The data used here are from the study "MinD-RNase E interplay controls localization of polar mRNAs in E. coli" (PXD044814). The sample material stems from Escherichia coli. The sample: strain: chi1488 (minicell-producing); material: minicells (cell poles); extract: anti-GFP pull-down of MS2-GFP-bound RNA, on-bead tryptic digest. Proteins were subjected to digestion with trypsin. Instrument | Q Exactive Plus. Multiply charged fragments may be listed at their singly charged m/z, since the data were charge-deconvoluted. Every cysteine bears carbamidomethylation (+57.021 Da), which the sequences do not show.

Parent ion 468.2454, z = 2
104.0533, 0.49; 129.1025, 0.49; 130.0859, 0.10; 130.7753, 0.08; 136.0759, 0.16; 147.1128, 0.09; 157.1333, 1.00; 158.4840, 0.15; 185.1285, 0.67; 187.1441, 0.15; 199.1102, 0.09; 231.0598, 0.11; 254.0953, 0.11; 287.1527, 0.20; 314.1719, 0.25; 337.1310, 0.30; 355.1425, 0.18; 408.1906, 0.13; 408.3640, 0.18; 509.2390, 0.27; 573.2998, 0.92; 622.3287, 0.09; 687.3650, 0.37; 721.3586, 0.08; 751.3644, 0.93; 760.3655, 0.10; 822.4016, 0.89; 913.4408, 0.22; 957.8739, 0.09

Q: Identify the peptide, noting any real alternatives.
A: LAELTM(ox)NK
Estimated confidence: 99%
Next best: nothing close

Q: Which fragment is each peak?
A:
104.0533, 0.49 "imm. M"; 129.1025, 0.49 "y1-H2O"; 130.0859, 0.10 "y1-NH3"; 130.7753, 0.08 "none"; 136.0759, 0.16 "none"; 147.1128, 0.09 "y1"; 157.1333, 1.00 "a2"; 158.4840, 0.15 "none"; 185.1285, 0.67 "b2"; 187.1441, 0.15 "none"; 199.1102, 0.09 "none"; 231.0598, 0.11 "none"; 254.0953, 0.11 "none"; 287.1527, 0.20 "none"; 314.1719, 0.25 "b3"; 337.1310, 0.30 "none"; 355.1425, 0.18 "none"; 408.1906, 0.13 "y3"; 408.3640, 0.18 "none"; 509.2390, 0.27 "y4"; 573.2998, 0.92 "none"; 622.3287, 0.09 "y5"; 687.3650, 0.37 "y6-CH4SO"; 721.3586, 0.08 "none"; 751.3644, 0.93 "y6"; 760.3655, 0.10 "none"; 822.4016, 0.89 "y7"; 913.4408, 0.22 "none"; 957.8739, 0.09 "none"

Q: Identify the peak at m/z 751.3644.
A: mz=751.3644; ion=y6; description=the last 6 residues (ELTMNK), charge 1+

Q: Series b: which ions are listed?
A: b2 and b3.

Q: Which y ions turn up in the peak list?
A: y1, y3, y4, y5, y6 and y7.